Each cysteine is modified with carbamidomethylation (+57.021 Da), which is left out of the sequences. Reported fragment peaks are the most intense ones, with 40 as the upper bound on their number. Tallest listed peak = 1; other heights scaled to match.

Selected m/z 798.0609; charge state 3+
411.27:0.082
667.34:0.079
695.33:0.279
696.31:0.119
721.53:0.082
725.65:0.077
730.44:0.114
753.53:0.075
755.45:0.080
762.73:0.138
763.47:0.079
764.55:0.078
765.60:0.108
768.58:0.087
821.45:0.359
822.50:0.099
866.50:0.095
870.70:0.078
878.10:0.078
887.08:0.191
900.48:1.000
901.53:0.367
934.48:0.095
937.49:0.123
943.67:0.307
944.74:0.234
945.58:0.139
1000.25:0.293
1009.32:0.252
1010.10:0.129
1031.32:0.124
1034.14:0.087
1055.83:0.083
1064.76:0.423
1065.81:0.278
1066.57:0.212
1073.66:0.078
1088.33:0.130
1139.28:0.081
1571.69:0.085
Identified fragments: 821.45: y7, 411.27: y7++, 934.48: y8, 887.08: y15++, 943.67: y16++, 1000.25: y17++, 667.34: y17+++, 1064.76: y18++, 1571.69: b13, 870.70: b15++, 878.10: y15-H2O++, 822.50: y7 isotope
Putative peptide: TYEILNTELHDELPALYDSR (90%)
Molecular formula: C106H162N26O37
Mass error: +0.6 ppm
Matched intensity: 31%
Bonds covered: 7 of 19
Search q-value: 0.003
Protein: Amphiphysin (Amph, Q7KLE5)

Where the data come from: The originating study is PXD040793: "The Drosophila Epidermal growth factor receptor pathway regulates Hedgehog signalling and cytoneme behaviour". Sample species: Drosophila melanogaster. Conditions of this sample: material: whole larvae; genotype: act-Gal4, Gal80ts > UAS-Ihog-RFP; treatment: RFP-Trap pull-down of Ihog-RFP; time: 18 h transgene expression; extract: RFP-Trap immunoprecipitate. The protein sample was treated with trypsin for digestion. Peptides were fragmented with CID and the spectra were recorded on LTQ Orbitrap Velos. Low-resolution MS/MS; allow 0.5 m/z on fragment masses.